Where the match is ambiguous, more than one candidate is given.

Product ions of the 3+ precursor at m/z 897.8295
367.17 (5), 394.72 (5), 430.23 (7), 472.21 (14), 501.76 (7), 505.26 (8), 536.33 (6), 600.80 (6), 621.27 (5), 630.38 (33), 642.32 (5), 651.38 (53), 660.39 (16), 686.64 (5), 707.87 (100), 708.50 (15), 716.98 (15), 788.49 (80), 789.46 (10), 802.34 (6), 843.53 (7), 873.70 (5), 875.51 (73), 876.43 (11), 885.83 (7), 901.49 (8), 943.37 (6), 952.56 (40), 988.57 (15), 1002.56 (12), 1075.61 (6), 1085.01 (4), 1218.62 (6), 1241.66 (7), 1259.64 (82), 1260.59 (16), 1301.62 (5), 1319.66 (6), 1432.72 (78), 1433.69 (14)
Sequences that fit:
1. [+229.1629]-SLPSSTVTSETLPSSLSPSVEK[+229.1629] (0.99)
Modified residues: a TMT 6/10/11-plex tag on the N-terminus and a TMT 6/10/11-plex tag on K22
Molecular formula: C111[13C]8H201N25[15N]2O42
Precursor error: +1.3 ppm
Explained intensity: 90%
Bonds covered: 12 of 21
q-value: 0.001
Protein: Disks large homolog 1 (DLG1, Q12959)
Residues: 86-107
Taxon: Homo sapiens
Observed mass: 2690.467 Da
Specificity: one end was not made by the enzyme
Order taken from the database: S1-L2, P3-T6, S9-E10, P13-S14, P18-V20, E21-K22
Fragment annotation: [(505.26, "y2"), (788.49, "y5"), (394.72, "y5++"), (875.51, "y6"), (988.57, "y7"), (1075.61, "y8"), (1259.64, "y10"), (630.38, "y10++"), (430.23, "b2"), (802.34, "b6"), (901.49, "b7"), (1002.56, "b8"), (501.76, "b8++"), (1218.62, "b10"), (1319.66, "b11"), (660.39, "b11++"), (1432.72, "b12"), (716.98, "b12++"), (952.56, "b17++"), (1241.66, "y10-H2O"), (1301.62, "b11-H2O"), (651.38, "b11-H2O++"), (707.87, "b12-H2O++"), (843.53, "b15-H2O++"), (1085.01, "b20-H2O++"), (789.46, "y5 isotope"), (876.43, "y6 isotope"), (1260.59, "y10 isotope"), (1433.69, "b12 isotope")]

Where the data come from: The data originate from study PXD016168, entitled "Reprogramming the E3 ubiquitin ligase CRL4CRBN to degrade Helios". Taxonomy: Homo sapiens. Conditions of this sample: run type: fraction series; strain: Jurkat; material: cells; health: T-cell acute lymphoblastic leukemia cell line; time: 4 hours; tmt channels: vehicle (DMSO) x3, ALV1 1 µM, ALV2 1 µM; fraction: 1. Cleavage enzyme: trypsin. Data were collected with CID fragmentation on Orbitrap Fusion Lumos. Fragment tolerance: 0.5 m/z.